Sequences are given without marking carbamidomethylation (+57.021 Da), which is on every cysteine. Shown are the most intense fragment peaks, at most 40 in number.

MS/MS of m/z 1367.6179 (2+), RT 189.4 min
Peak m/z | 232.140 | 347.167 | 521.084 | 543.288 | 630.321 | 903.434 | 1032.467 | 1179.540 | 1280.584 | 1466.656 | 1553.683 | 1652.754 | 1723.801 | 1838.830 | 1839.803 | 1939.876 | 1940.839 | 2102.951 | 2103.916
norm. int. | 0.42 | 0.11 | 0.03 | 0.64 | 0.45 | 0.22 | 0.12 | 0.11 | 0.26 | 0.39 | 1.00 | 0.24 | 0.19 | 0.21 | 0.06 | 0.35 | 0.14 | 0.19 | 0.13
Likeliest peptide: AFINGEYTDAVSGETFECLSPVDGR, 99%
Precursor neutral mass: 2733.221 Da
Order not fixed by the main ion series: A1-E6, G13-E14, C18-L19, P21-V22, G24-R25
Peak assignments:
* 1553.683 = y14
* 543.288 = y5
* 630.321 = y6
* 232.140 = y2
* 1466.656 = y13
* 1939.876 = y18
* 1280.584 = y11
* 1652.754 = y15
* 903.434 = y8
* 1838.830 = y17
* 1723.801 = y16
* 2102.951 = y19
* 1032.467 = y9
* 347.167 = y3
* 1179.540 = y10

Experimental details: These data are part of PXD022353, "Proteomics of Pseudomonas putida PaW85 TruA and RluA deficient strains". Species sampled: Pseudomonas putida KT2440. Sample details: strain: PaW85 (KT2440 isogenic); material: whole cells; genotype: rluA deletion; medium: M9 glucose + casamino acids; time: mid-log phase. The digestion used trypsin. Instrument of acquisition: LTQ Orbitrap XL.